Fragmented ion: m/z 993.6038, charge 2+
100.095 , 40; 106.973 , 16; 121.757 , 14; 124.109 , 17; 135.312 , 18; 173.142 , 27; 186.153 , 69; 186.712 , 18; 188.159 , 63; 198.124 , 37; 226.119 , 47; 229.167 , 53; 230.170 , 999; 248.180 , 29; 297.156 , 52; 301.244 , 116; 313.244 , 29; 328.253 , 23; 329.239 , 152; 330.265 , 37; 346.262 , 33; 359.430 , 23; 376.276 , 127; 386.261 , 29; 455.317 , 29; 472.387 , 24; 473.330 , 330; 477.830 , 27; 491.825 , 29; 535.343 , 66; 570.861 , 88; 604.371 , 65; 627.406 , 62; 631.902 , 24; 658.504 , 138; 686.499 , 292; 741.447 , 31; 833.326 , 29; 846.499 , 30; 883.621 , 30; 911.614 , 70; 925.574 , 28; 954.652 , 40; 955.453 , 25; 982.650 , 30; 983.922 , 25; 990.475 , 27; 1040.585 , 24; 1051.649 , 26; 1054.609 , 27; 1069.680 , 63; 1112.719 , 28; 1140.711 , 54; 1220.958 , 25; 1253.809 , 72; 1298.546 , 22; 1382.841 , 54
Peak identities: 376.28 -> y1 | 473.33 -> y2 | 604.37 -> y3 | 846.50 -> y5 | 329.24 -> b1 | 686.50 -> b2 | 911.61 -> b4 | 982.65 -> b5 | 1069.68 -> b6 | 535.34 -> b6++ | 1140.71 -> b7 | 570.86 -> b7++ | 1253.81 -> b8 | 627.41 -> b8++ | 1382.84 -> b9 | 455.32 -> y2-H2O | 301.24 -> a1 | 658.50 -> a2 | 883.62 -> a4 | 954.65 -> a5 | 1112.72 -> a7 | 198.12 -> int PQ-CO | 226.12 -> int PQ | 297.16 -> int PQA | 230.17 -> whole tag
Rank 1: [TMT6plex]-VK[TMT6plex]PQASALEMPK[TMT6plex]
Match probability: 99%
Alternative assignments: none close
Mods: a TMT 6/10/11-plex tag on the N-terminus, a TMT 6/10/11-plex tag on K2 and a TMT 6/10/11-plex tag on K12
Calculated mass: 1985.1952 Da
Precursor mass error: -1.1 ppm
Cleavages seen: 10 of 11
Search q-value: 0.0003
From protein: Ethanolamine kinase 2 (ETNK2, Q9NVF9)
Location: 375-386
Order taken from the database: P3-Q4

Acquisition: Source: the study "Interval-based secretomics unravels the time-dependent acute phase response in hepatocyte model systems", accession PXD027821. Material from Homo sapiens was analysed. Recorded for this sample: material: secretome (cell culture supernatant). The protein sample was treated with trypsin for digestion. Spectrometer: Q Exactive.